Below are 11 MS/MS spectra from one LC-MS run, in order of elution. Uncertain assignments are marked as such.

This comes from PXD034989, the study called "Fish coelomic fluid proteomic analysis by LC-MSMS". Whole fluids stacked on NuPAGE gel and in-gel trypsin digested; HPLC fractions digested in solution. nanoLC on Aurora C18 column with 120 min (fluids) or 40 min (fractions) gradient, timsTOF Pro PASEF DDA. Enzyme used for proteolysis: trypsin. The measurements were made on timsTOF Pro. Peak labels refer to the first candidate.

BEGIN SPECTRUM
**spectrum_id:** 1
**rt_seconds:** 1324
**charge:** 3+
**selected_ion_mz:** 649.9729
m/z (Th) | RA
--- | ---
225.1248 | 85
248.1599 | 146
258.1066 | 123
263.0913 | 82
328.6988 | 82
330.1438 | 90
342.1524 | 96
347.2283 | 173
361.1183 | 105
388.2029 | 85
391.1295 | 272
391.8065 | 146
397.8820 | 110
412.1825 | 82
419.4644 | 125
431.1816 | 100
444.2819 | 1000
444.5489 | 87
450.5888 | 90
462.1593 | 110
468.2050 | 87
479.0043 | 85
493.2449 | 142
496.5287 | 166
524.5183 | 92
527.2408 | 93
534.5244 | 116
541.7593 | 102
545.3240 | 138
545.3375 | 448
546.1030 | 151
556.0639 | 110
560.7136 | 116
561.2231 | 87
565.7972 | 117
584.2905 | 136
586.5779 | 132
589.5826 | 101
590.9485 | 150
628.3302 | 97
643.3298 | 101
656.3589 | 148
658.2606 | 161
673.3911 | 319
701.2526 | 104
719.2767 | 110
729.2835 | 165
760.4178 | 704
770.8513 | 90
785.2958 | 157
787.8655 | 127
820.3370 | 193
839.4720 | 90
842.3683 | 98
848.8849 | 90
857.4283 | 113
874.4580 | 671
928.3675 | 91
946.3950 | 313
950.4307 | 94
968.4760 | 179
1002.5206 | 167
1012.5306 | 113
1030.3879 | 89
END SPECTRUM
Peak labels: y2 248.1599 | b3 258.1066 | y3 347.2283 | internal C(+57.02)EA 361.1183 | internal TC(+57.02)E 391.1295 | y4 444.2819 | y9-NH3++ 493.2449 | y5 545.3240 | y10++ 565.7972 | y6-NH3 656.3589 | y6 673.3911 | b7-H2O 729.2835 | y7 760.4178 | y14-NH3++ 787.8655 | y8-NH3 857.4283 | y8 874.4580 | b9-H2O 928.3675 | b9 946.3950 | y9 1002.5206
Best hit: AGEVTC(+57.02)EAQQNSQTPVTK (0.99)

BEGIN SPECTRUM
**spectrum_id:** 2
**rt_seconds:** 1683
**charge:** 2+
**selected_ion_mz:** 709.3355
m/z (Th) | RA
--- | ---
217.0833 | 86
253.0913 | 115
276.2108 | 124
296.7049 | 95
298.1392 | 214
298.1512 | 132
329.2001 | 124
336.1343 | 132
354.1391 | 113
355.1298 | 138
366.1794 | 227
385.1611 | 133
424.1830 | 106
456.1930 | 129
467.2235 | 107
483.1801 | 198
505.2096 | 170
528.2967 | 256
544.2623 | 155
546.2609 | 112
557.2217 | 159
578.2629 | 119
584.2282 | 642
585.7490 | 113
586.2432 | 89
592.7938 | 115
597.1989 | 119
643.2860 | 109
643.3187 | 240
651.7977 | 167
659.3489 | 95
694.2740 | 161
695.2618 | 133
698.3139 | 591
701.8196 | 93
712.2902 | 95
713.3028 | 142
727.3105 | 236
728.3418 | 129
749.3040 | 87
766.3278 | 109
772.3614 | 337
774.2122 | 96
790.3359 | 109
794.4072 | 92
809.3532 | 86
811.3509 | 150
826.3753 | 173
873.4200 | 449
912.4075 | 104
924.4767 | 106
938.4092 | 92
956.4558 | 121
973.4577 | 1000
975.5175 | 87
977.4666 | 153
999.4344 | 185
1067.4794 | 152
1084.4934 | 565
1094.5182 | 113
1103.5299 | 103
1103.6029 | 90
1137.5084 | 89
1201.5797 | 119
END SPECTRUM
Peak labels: b2 217.0833 | b3-H2O 298.1392 | internal DHI 366.1794 | internal TEDH 483.1801 | b9-H2O++ 505.2096 | y4 528.2967 | y10-NH3++ 592.7938 | y5 643.3187 | y6 772.3614 | y7 873.4200 | y8-H2O 956.4558 | y9-H2O 1084.4934 | y10 1201.5797
Best hit: DTVQTTEDHIMK (0.90)

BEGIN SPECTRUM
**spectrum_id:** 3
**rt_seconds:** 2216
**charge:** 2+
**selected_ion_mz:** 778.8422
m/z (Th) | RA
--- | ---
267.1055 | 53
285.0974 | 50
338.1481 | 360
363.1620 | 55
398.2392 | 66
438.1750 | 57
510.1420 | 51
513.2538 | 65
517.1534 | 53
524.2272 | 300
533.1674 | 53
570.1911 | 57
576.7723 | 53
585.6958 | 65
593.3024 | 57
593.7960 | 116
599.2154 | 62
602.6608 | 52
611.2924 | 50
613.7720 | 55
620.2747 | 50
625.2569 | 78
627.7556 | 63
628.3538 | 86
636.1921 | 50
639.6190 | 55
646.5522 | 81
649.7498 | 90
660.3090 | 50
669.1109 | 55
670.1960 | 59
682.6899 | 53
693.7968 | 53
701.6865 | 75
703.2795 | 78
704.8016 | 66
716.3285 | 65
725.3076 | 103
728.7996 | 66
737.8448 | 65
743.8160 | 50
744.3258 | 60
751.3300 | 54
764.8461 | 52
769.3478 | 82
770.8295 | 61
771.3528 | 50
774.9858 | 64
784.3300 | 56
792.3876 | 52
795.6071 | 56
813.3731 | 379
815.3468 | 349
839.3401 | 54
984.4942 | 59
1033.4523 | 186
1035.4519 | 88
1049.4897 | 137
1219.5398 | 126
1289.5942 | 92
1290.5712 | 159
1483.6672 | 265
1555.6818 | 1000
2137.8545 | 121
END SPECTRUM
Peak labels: b2 267.1055 | b3 338.1481 | y7-NH3++ 363.1620 | b4 524.2272 | y7-NH3 725.3076 | y8 813.3731 | b7 815.3468 | y10 1033.4523 | y11 1219.5398 | y12 1290.5712
Best hit: (+42.01)-SHAWGYAPDNGPDK (0.90)

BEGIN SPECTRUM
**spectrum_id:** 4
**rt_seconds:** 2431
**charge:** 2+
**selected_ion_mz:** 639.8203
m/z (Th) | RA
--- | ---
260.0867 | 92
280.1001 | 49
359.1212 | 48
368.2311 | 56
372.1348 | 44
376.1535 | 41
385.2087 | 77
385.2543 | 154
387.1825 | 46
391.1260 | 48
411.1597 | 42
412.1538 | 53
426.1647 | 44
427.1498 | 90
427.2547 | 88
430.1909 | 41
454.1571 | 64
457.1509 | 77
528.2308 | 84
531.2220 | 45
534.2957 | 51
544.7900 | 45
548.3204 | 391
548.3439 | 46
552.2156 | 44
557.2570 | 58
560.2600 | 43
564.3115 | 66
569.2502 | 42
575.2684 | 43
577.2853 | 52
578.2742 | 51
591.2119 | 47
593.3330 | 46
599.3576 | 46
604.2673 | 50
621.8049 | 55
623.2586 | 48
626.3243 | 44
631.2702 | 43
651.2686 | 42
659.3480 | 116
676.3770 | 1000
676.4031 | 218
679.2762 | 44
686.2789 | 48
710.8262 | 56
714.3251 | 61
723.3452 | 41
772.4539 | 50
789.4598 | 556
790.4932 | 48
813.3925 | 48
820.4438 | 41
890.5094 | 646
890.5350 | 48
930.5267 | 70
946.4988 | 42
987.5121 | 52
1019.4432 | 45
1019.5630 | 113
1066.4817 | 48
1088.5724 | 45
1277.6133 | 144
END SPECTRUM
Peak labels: b3 260.0867 | y3-NH3 368.2311 | y3 385.2543 | y9-H2O++ 544.7900 | y4 548.3204 | y5-NH3 659.3480 | y5 676.3770 | y6 789.4598 | y7 890.5094 | y8 1019.5630 | y9-H2O 1088.5724
Best hit: GDSETIQYPIR (0.99)

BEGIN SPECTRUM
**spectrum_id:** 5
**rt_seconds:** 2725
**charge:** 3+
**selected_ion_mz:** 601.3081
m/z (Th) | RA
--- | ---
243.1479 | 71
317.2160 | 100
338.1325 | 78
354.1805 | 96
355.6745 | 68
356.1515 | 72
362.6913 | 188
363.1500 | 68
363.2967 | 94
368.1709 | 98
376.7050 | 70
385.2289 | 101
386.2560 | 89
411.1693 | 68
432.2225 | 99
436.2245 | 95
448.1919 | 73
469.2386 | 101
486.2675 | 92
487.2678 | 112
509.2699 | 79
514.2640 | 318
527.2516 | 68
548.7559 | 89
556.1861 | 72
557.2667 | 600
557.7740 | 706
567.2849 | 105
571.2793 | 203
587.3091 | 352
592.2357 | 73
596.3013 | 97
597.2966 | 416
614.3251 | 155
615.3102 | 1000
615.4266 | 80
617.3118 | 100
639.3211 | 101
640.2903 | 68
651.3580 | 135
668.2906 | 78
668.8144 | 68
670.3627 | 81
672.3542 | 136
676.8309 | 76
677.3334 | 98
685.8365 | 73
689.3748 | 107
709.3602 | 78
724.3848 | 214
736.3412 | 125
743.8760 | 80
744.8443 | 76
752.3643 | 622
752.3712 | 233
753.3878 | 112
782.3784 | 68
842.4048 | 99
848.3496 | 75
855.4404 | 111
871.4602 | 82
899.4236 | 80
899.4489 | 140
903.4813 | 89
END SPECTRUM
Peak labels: y3 317.2160 | b6-NH3++ 368.1709 | a4 486.2675 | b4 514.2640 | b9-NH3++ 548.7559 | b9++ 557.2667 | b5-H2O 597.2966 | b5 615.3102 | y7-NH3 672.3542 | b12-H2O++ 676.8309 | b12-NH3++ 677.3334 | b12++ 685.8365 | y7 689.3748 | y13++ 709.3602 | b6 752.3712 | b7 899.4489 | y9 903.4813
Best hit: RVEETHFVDLSGDIGK (0.99)

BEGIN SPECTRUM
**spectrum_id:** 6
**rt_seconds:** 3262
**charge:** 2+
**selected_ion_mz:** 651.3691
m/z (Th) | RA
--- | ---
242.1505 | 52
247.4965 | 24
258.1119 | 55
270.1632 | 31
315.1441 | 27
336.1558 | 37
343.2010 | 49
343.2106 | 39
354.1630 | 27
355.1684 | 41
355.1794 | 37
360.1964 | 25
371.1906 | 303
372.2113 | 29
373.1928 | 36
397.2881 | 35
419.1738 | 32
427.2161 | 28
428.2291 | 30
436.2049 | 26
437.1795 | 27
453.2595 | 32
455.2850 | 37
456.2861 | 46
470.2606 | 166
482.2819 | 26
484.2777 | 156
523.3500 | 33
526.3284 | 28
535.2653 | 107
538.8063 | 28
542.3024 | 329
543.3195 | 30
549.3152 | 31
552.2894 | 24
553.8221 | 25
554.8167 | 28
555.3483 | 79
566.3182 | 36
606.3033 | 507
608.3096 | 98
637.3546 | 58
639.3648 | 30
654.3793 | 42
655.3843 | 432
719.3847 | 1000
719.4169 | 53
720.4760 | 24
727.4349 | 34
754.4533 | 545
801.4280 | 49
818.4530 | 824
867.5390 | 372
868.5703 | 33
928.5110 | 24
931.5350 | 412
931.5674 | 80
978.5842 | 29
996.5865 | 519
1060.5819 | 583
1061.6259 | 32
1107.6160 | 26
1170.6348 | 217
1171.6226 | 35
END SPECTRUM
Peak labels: b2 242.1505 | a3 343.2010 | b3-NH3 354.1630 | y6++ 360.1964 | b3 371.1906 | y3-NH3 419.1738 | internal ELVI 455.2850 | internal QELV 470.2606 | b4 484.2777 | y4 535.2653 | y5-CH4SO 542.3024 | b5-NH3 566.3182 | y5 606.3033 | y6-CH4SO 655.3843 | y6 719.3847 | y7-CH4SO 754.4533 | y7-NH3 801.4280 | y7 818.4530 | y8-CH4SO 867.5390 | y8 931.5350 | y9-CH4SO 996.5865 | y9 1060.5819 | y10-H2O 1170.6348 | y10-NH3 1171.6226
Best hit: LQELVIAVM(+15.99)NR (0.99)

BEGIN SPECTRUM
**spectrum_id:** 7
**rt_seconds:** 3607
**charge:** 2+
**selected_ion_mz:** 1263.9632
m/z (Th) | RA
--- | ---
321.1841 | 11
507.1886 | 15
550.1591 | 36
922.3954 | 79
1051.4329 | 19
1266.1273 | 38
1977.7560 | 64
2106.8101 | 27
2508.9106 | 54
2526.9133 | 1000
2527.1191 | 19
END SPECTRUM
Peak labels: b4 550.1591 | y8 922.3954 | y9 1051.4329 | y16 1977.7560 | y17 2106.8101 | p 2526.9133
Best hit: EC(+57.02)MEPYMDLC(+57.02)M(+15.99)EPC(+57.02)TQDSSK (0.35); EC(+57.02)MEPYM(+15.99)DLC(+57.02)MEPC(+57.02)TQDSSK (0.25); something else (0.40)
The peaks do not settle the modification site.

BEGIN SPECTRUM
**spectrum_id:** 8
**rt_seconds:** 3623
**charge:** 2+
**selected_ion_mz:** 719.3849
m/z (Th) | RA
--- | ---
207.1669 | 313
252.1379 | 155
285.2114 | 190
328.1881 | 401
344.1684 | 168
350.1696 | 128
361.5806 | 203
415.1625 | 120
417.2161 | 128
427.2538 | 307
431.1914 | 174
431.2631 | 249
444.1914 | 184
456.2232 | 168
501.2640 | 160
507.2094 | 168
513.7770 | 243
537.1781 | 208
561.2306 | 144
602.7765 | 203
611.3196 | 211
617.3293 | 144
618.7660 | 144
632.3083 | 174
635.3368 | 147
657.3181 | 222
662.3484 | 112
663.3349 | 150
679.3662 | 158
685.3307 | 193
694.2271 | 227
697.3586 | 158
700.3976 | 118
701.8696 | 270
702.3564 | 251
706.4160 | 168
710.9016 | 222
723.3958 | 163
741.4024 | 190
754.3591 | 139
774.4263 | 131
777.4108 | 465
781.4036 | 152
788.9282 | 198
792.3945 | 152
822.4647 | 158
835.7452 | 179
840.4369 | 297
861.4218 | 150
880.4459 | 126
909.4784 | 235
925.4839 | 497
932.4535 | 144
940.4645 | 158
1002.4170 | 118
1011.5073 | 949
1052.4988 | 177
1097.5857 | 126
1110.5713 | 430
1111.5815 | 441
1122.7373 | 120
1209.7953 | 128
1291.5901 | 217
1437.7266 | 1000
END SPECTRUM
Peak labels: b3 328.1881 | b4 427.2538 | y4 431.2631 | y8 777.4108 | y10 1011.5073 | y11 1110.5713 | y11 13C 1111.5815
Best hit: VDLVSFTGSTQVGK (0.90)

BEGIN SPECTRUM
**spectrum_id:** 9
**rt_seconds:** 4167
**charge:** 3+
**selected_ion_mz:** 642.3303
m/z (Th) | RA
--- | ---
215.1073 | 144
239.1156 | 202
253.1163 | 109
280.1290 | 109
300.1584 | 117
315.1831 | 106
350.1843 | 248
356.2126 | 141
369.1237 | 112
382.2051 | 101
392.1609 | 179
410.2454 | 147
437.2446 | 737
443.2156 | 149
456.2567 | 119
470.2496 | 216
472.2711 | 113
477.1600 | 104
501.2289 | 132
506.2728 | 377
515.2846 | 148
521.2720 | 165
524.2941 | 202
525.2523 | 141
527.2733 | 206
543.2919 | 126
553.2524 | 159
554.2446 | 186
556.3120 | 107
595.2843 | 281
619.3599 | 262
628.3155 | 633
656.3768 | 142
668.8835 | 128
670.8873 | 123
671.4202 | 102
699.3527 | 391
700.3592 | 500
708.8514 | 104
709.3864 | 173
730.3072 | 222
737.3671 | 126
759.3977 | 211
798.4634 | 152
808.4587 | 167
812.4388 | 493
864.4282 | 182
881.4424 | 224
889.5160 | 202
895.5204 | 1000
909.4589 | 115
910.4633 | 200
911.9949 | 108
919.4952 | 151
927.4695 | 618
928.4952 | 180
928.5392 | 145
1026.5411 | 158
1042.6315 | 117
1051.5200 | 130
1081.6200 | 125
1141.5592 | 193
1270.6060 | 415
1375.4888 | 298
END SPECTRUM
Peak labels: b2-H2O 239.1156 | y2-H2O 315.1831 | y6++ 350.1843 | b4-H2O 437.2446 | internal DVDL 443.2156 | y3 470.2496 | y4 527.2733 | y5 628.3155 | y6 699.3527 | y7 812.4388 | b8-H2O 881.4424 | y8-H2O 909.4589 | y8 927.4695 | y9 1026.5411 | y10 1141.5592 | y11 1270.6060
Best hit: QQVVSIEDVDLATGHWK (0.99)

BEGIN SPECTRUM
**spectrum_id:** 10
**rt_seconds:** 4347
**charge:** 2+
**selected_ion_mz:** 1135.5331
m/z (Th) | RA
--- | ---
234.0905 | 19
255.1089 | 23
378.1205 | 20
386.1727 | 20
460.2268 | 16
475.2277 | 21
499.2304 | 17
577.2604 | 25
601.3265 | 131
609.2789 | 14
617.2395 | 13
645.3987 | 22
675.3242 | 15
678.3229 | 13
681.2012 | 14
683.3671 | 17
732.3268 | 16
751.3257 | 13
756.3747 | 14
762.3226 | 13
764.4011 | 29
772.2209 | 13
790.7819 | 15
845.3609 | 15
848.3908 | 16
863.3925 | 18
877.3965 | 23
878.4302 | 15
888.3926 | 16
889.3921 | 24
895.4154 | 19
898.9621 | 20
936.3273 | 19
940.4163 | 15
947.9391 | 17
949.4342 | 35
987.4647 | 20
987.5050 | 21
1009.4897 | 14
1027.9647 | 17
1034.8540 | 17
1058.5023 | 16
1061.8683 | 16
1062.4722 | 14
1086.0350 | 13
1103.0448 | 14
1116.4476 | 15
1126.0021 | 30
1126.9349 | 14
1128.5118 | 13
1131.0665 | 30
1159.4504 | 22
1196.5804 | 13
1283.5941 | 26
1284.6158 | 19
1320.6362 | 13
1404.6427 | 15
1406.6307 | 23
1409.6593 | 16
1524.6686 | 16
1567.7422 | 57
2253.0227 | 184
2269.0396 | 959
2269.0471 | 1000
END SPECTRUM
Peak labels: b4 460.2268 | b5-H2O 499.2304 | y5 601.3265 | y6 764.4011 | y16++ 877.3965 | y7 878.4302 | y18-H2O++ 940.4163 | y18++ 949.4342 | b9 987.4647 | y12 1283.5941 | y15 1567.7422
Best hit: C(+57.02)LVSGWGNLSGSSSNYPDTLR (0.90)

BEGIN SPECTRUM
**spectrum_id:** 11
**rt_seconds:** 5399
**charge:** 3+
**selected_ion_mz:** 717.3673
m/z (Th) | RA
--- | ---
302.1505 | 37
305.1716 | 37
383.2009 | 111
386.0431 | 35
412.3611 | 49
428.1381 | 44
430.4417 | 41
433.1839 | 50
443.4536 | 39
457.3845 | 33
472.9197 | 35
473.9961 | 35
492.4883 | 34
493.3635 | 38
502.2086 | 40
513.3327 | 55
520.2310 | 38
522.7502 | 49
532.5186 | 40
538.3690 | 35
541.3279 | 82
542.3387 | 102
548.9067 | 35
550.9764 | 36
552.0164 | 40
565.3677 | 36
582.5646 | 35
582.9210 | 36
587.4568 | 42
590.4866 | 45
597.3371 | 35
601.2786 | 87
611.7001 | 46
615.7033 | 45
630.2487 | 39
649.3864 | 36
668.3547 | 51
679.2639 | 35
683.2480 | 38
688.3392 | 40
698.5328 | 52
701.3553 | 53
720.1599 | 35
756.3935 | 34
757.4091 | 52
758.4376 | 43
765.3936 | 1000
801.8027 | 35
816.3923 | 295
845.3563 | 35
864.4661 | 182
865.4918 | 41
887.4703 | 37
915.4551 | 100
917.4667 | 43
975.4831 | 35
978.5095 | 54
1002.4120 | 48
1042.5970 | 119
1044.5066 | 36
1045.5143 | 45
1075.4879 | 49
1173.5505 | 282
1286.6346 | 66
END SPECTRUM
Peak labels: internal PGF 302.1505 | y7++ 383.2009 | b9++ 522.7502 | b5 541.3279 | y6 668.3547 | b6 701.3553 | y7 765.3936 | b7 816.3923 | y8 864.4661 | a8 887.4703 | b8 915.4551 | b9 1044.5066 | b9 13C 1045.5143 | b10 1173.5505 | b11 1286.6346
Best hit: KAELVC(+57.02)DVEELVPGFMSVK (0.99)